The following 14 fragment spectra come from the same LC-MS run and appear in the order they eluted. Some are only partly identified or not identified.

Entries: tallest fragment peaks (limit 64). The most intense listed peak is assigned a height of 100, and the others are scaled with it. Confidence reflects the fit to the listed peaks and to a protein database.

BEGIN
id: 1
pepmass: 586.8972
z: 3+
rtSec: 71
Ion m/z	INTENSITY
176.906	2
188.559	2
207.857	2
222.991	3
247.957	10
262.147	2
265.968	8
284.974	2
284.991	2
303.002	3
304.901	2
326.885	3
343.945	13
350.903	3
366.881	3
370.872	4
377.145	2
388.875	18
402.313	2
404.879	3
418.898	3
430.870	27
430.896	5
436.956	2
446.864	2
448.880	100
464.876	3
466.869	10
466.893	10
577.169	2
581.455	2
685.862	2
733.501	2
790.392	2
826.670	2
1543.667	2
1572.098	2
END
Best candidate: unidentified

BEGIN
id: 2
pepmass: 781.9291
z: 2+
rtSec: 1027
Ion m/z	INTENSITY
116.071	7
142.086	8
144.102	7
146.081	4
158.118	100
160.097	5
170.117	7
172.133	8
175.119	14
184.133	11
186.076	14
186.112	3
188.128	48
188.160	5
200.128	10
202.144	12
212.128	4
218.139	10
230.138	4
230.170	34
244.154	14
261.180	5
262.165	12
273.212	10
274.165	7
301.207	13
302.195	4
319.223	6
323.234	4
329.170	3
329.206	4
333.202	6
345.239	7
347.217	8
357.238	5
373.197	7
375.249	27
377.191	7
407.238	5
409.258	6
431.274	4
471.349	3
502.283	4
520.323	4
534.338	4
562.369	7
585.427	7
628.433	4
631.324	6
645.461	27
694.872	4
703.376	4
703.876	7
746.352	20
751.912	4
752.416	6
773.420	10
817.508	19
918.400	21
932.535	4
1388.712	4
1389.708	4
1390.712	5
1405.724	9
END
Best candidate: [+229.1629]-ASNEDGDIK[+229.1629]R [confident]
Mods: a TMT 6/10/11-plex tag on the N-terminus and a TMT 6/10/11-plex tag on K9 | Theoretical neutral mass: 1561.8466 Da | Residues whose order the peaks leave open: S2-N3, G6-D7, I8-K9
Fragment matches: 175.119 y1 | 230.170 whole tag | 273.212 a1 | 301.207 b1 | 409.258 y5++ | 502.283 b3 | 628.433 y3-NH3 | 631.324 b4 | 645.461 y3 | 694.872 b9++ | 746.352 b5 | 773.420 p-NH3++ | 817.508 y5 | 918.400 b7 | 932.535 y6

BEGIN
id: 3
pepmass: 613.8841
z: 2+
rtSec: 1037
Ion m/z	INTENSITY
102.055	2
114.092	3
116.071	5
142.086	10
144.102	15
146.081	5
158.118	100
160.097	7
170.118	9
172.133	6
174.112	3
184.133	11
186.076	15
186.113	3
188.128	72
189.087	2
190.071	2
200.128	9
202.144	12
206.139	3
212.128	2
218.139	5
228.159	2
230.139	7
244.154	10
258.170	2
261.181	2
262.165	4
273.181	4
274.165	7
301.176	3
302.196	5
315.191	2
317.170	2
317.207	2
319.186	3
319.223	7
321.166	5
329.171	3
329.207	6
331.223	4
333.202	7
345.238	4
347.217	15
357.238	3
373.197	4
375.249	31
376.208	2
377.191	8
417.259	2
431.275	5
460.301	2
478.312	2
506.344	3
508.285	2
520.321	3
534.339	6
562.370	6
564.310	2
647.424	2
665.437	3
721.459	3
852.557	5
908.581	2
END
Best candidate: unidentified

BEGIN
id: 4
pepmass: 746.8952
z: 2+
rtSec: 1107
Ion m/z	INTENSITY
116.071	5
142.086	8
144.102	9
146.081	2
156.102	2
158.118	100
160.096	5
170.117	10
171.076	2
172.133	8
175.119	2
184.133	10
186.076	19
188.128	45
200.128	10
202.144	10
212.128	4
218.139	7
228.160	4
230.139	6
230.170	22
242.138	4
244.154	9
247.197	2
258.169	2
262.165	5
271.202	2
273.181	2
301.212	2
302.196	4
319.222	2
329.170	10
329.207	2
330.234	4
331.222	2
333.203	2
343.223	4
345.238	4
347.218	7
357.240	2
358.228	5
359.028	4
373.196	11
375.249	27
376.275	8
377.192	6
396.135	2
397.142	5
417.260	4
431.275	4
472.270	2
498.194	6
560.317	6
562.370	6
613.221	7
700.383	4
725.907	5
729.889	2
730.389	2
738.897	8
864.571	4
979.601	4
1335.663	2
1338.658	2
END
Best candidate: [+229.1629]-QGGVEEQC[+57.0215]K[+229.1629] [fairly confident]
Mods: a TMT 6/10/11-plex tag on the N-terminus, carbamidomethylation on C8 and a TMT 6/10/11-plex tag on K9 | Theoretical neutral mass: 1491.7757 Da | Residues whose order the peaks leave open: V4-E5, E6-C8
Fragment matches: 230.170 whole tag | 330.234 a1 | 358.228 b1 | 376.275 y1 | 472.270 b3 | 700.383 b5

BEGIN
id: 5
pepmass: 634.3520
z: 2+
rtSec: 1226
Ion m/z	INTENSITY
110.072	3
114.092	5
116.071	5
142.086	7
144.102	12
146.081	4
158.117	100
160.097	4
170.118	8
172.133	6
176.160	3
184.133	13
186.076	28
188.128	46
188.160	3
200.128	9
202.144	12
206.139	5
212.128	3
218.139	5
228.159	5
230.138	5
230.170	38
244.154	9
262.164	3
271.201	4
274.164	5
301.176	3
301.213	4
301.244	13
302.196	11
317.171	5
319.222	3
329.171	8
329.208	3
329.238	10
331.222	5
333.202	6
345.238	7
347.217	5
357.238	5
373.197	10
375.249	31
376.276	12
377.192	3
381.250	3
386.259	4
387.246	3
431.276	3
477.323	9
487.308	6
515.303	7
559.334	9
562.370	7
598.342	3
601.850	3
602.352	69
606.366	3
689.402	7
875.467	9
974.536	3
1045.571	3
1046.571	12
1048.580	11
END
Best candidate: [+229.1629]-VGEM[+15.9949]ETK[+229.1629] [fairly confident]
Mods: a TMT 6/10/11-plex tag on the N-terminus, oxidation on M4 and a TMT 6/10/11-plex tag on K7 | Theoretical neutral mass: 1266.6895 Da | Residues whose order the peaks leave open: none
Fragment matches: 230.170 whole tag | 301.244 a1 | 329.238 b1 | 376.276 y1 | 386.259 b2 | 477.323 y2 | 487.308 a3 | 515.303 b3 | 598.342 b4-CH4SO | 602.352 p-CH4SO++ | 606.366 y3 | 689.402 y4-CH4SO | 875.467 y6-CH4SO

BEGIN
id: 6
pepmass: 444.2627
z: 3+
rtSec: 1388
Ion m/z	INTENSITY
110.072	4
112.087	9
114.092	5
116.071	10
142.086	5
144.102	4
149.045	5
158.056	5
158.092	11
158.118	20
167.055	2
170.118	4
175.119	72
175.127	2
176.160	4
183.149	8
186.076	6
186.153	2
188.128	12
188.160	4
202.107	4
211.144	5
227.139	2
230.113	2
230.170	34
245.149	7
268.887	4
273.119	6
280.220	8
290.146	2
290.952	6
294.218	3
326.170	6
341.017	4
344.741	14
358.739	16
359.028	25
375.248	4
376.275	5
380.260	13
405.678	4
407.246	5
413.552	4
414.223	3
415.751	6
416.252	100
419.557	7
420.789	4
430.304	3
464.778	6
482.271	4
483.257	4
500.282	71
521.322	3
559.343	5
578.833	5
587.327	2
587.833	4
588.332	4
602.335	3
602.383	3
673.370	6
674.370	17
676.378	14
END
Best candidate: [+229.1629]-K[+229.1629]EDPLDR [fairly confident]
Mods: a TMT 6/10/11-plex tag on the N-terminus and a TMT 6/10/11-plex tag on K1 | Theoretical neutral mass: 1329.7658 Da | Residues whose order the peaks leave open: none
Fragment matches: 112.087 R-NH3 immonium | 158.092 y1-NH3 | 175.119 y1 | 183.149 int PL-CO | 211.144 int PL | 230.170 whole tag | 273.119 y2-NH3 | 290.146 y2 | 294.218 b1++ | 326.170 int DPL | 358.739 b2++ | 407.246 b3-H2O++ | 416.252 b3++ | 464.778 b4++ | 482.271 y4-H2O | 483.257 y4-NH3 | 500.282 y4 | 521.322 b5++ | 578.833 b6++

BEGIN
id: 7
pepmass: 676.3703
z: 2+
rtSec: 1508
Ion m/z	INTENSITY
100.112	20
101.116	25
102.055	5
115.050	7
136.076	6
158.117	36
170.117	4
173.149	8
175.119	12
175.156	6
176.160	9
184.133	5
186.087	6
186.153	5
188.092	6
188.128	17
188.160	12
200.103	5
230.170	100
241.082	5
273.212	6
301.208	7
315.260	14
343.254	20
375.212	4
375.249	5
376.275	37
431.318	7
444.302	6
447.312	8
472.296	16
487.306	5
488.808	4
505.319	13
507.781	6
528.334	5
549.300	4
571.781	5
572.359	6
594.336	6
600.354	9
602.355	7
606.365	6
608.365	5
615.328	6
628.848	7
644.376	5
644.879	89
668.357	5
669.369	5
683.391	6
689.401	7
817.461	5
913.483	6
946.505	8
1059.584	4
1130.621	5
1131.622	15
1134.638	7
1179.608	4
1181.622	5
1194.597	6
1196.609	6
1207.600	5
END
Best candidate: [+229.1629]-ANAEEMTK[+229.1629] [tentative]
Fragment matches: 102.055 E immonium | 230.170 whole tag | 273.212 a1 | 301.208 b1 | 376.275 y1 | 608.365 y3 | 615.328 b4

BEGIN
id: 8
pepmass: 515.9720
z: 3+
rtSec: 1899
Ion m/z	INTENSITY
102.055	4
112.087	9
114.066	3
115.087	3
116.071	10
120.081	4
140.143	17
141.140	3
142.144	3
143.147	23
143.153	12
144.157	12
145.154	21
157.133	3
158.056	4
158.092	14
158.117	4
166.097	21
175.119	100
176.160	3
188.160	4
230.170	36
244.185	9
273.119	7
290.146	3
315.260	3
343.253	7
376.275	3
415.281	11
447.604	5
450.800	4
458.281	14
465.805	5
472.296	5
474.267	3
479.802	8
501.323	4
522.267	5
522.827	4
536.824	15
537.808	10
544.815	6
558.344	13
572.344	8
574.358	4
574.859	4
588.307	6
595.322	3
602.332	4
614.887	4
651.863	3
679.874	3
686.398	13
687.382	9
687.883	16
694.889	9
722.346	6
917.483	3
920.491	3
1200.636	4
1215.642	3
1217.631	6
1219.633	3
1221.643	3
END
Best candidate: [+229.1629]-EIK[+229.1629]ENAVER [leaning]; [+229.1629]-IEK[+229.1629]ENAVER [doubtful]
Fragment matches, taking the likeliest candidate: 102.055 E immonium | 112.087 R-NH3 immonium | 158.092 y1-NH3 | 175.119 y1 | 230.170 whole tag | 415.281 b3++ | 472.296 b2 | 474.267 y4 | 479.802 b4++ | 536.824 b5++ | 537.808 y7++ | 572.344 b6++ | 588.307 y5 | 686.398 b8++

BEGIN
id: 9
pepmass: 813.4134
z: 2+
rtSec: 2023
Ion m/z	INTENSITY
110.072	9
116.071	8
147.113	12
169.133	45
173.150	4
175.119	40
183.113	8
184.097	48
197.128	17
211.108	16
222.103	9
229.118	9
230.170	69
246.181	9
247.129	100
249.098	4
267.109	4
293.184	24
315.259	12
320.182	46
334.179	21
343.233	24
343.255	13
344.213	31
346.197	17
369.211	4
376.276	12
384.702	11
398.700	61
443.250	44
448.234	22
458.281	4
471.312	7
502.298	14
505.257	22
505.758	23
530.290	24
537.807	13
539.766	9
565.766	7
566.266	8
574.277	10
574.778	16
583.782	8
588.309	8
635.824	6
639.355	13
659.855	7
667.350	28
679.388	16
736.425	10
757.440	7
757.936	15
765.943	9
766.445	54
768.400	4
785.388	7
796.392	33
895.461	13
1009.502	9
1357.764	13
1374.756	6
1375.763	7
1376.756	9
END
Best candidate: unassigned

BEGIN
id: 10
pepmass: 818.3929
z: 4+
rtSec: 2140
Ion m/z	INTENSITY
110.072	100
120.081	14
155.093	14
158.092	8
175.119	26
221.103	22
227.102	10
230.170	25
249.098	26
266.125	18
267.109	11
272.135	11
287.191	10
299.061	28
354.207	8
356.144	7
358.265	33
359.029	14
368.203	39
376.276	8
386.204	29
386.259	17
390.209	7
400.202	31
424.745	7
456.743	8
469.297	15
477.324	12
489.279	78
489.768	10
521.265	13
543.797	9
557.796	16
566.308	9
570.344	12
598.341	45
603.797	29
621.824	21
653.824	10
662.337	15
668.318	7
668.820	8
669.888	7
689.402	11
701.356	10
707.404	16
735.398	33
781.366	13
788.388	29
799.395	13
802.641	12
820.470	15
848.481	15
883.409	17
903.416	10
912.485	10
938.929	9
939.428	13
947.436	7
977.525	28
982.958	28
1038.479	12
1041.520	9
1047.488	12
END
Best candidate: [+229.1629]-GVM[+15.9949]EHLEHQAQGFPEEFRDSPDVTNR [confident]
Mods: a TMT 6/10/11-plex tag on the N-terminus and oxidation on M3 | Theoretical neutral mass: 3269.5363 Da | Residues whose order the peaks leave open: M3-E4, H8-Q9, G12-F13, P14-E15, F17-R18, P21-D22, T24-N25
Fragment matches: 110.072 H immonium | 120.081 F immonium | 158.092 y1-NH3 | 175.119 y1 | 227.102 int PE | 230.170 whole tag | 249.098 int EH-H2O | 266.125 int HQ | 267.109 int EH | 272.135 y2-NH3 | 287.191 b1 | 356.144 int PEE | 358.265 a2 | 386.259 b2 | 390.209 y3 | 400.202 b5++ | 456.743 b6++ | 469.297 b3-CH4SO | 489.279 y4 | 521.265 b7++ | 598.341 b4-CH4SO | 603.797 y10++ | 653.824 b9++ | 662.337 b4 | 668.318 y11++ | 668.820 y11++ M+1 | 701.356 y6 | 735.398 b5-CH4SO | 781.366 y13++ | 788.388 y7 | 799.395 b5 | 848.481 b6-CH4SO | 883.409 y15++ | 903.416 y8 | 912.485 b6 | 938.929 y16-NH3++ | 939.428 y16-NH3++ M+1 | 947.436 y16++ | 977.525 b7-CH4SO | 982.958 y17++ | 1038.479 y18-NH3++ | 1041.520 b7

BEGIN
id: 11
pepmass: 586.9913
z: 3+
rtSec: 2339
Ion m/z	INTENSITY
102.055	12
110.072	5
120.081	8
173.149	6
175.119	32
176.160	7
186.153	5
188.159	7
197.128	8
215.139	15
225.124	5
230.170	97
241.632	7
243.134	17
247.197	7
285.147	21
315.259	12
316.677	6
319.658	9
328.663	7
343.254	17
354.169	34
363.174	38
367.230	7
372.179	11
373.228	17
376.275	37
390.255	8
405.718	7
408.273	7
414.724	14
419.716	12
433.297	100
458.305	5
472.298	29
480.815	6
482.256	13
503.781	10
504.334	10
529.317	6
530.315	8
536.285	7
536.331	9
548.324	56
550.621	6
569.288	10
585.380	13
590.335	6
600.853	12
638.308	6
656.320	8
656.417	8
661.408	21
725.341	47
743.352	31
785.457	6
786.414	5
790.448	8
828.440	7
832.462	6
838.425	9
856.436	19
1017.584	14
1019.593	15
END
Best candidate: [+229.1629]-HDSSSILELDGK[+229.1629] [confident]
Mods: a TMT 6/10/11-plex tag on the N-terminus and a TMT 6/10/11-plex tag on K12 | Theoretical neutral mass: 1757.9565 Da | Residues whose order the peaks leave open: none
Fragment matches: 102.055 E immonium | 110.072 H immonium | 215.139 int LE-CO | 225.124 int LE-H2O | 230.170 whole tag | 241.632 b2++ | 243.134 int LE | 285.147 b3++ | 319.658 b4-H2O++ | 328.663 b4++ | 363.174 b5-H2O++ | 367.230 b1 | 372.179 b5++ | 376.275 y1 | 419.716 b6-H2O++ | 433.297 y2 | 482.256 b2 | 530.315 y3-H2O | 548.324 y3 | 569.288 b3 | 638.308 b4-H2O | 656.320 b4 | 661.408 y4 | 725.341 b5-H2O | 743.352 b5 | 790.448 y5 | 828.440 a6 | 838.425 b6-H2O | 856.436 b6

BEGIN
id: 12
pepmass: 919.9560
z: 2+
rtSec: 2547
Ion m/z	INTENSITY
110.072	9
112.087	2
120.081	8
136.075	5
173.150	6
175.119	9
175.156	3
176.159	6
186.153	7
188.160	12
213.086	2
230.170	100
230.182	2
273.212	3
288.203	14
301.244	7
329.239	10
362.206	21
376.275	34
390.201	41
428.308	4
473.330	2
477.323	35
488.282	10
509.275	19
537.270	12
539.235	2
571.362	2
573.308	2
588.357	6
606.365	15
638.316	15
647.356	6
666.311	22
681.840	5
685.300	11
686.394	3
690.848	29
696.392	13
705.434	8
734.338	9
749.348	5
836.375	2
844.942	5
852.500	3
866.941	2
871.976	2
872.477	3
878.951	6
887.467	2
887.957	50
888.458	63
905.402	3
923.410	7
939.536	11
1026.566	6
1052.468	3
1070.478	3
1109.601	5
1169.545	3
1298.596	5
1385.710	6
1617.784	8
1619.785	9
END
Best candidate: [+229.1629]-C[+57.0215]FEM[+15.9949]SSFVETK[+229.1629] [confident]
Mods: a TMT 6/10/11-plex tag on the N-terminus, carbamidomethylation on C1, oxidation on M4 and a TMT 6/10/11-plex tag on K11 | Theoretical neutral mass: 1837.8996 Da | Residues whose order the peaks leave open: none
Fragment matches: 120.081 F immonium | 230.170 whole tag | 362.206 a1 | 376.275 y1 | 390.201 b1 | 477.323 y2 | 509.275 a2 | 537.270 b2 | 588.357 y3-H2O | 606.365 y3 | 638.316 a3 | 666.311 b3 | 705.434 y4 | 749.348 b4-CH4SO | 836.375 b5-CH4SO | 852.500 y5 | 887.957 p-CH4SO++ | 888.458 p-CH4SO++ M+1 | 923.410 b6-CH4SO | 939.536 y6 | 1026.566 y7 | 1070.478 b7-CH4SO | 1109.601 y8-CH4SO | 1169.545 b8-CH4SO | 1298.596 b9-CH4SO | 1385.710 y10-CH4SO

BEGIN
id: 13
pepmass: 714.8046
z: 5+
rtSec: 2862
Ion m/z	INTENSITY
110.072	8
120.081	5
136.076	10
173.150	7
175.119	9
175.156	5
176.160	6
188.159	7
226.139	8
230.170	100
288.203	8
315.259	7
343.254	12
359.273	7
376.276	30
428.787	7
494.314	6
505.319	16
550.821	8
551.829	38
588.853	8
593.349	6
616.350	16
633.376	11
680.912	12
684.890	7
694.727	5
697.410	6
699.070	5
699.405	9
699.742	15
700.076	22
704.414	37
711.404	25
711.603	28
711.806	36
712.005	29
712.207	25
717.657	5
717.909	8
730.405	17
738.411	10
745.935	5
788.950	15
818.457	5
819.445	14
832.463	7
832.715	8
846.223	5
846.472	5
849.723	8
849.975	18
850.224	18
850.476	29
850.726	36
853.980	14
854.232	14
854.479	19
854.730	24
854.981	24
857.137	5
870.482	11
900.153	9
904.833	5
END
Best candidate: none found

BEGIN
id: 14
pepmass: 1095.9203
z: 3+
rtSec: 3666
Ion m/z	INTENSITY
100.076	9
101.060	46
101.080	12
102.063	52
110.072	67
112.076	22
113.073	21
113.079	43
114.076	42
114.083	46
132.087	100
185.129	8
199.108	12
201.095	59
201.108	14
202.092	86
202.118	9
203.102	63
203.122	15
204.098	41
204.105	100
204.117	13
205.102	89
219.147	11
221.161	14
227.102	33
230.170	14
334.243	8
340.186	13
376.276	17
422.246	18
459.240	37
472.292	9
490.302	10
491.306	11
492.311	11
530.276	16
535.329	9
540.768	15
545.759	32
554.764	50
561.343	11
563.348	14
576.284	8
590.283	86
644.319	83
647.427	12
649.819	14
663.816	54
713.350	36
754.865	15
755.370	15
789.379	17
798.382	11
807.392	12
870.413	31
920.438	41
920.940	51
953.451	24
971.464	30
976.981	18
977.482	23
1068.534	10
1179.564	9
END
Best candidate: unidentified

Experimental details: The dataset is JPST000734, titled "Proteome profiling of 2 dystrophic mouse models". The biological material was derived from Mus musculus. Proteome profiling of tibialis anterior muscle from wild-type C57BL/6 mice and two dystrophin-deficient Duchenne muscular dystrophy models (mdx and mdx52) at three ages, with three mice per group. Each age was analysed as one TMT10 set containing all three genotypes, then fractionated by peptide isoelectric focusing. Experimental condition: strain: C57BL/6 background; material: tibialis anterior muscle; health: mixed: healthy and Duchenne muscular dystrophy models; multiplexed genotypes: wild type, mdx, mdx52 (3 mice each); fraction: IEF fraction 51. Peptides were produced with trypsin as the protease. Measured on Q Exactive (HCD).